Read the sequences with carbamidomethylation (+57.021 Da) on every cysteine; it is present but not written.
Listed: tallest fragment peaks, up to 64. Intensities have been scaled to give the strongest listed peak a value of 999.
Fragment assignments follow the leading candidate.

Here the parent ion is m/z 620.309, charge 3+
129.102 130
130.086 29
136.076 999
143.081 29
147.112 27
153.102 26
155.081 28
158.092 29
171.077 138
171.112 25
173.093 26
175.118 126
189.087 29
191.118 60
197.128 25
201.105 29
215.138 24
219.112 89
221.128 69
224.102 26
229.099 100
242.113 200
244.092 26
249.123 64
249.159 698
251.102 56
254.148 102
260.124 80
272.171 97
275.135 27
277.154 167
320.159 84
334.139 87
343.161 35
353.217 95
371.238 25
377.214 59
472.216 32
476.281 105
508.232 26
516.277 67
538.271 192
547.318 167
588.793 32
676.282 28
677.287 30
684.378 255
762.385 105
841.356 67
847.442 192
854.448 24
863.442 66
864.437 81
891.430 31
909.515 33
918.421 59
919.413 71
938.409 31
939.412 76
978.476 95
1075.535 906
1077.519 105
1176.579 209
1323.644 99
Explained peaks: 136.076 immonium Y, 1075.535 y9, 249.159 a2, 684.378 y6, 1176.579 y10, 242.113 internal-STA-H2O, 538.271 y9++, 847.442 y7, 277.154 b2, 547.318 y5, 171.077 internal-ST-H2O, 175.118 y1, 476.281 y4, 229.099 internal-PM, 1323.644 y11, 978.476 y8, 219.112 internal-AF, 320.159 internal-TAF, 260.124 internal-STA, 221.128 internal-FT-CO, 249.123 internal-FT, 191.118 internal-AF-CO, 377.214 y3, 251.102 internal-YS, 588.793 y10++, 201.105 internal-PM-CO, 158.092 y1-NH3, 189.087 internal-ST, 155.081 internal-TA-H2O, 173.093 internal-TA, 171.112 internal-AV
Ranked matches:
#1 IYSTAFTPMYHAVTTR: 99%
Elemental formula: C85H127N21O24S; Calculated mass: 1857.9084 Da; Explained intensity: 76%; Cleavages seen: 11 of 15; Taxon: Mus musculus; Observed mass: 1857.905 Da

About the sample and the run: The material is from Mus musculus. Conditions of this sample: material: whole brain lysate immunoprecipitate; treatment: anti-Gαo IP, GDP; dose: 100 µM nucleotide; extract: gel plug in-gel tryptic digest. Digestion enzyme: trypsin. The spectra come from Q Exactive Plus, and fragmentation was by HCD.